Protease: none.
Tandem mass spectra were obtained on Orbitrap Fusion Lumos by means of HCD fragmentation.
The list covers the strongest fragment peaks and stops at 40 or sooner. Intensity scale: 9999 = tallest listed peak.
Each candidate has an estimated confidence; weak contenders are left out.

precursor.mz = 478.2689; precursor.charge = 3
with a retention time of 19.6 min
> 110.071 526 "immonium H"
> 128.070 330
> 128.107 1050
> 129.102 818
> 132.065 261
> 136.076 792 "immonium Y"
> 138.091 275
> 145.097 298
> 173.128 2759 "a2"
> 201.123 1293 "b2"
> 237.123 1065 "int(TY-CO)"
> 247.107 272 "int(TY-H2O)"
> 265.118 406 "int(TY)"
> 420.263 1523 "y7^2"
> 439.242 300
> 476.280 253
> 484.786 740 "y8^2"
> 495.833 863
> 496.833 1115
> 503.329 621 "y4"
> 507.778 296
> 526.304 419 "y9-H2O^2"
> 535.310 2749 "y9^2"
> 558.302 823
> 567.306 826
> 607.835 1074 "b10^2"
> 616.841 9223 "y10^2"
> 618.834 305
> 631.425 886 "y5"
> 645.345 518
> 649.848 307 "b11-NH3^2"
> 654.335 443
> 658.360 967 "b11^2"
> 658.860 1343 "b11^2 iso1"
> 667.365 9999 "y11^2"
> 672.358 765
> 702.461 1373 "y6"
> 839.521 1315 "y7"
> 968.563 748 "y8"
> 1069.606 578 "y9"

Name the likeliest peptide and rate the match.
#1 VTYTEHAKRKTV (99%)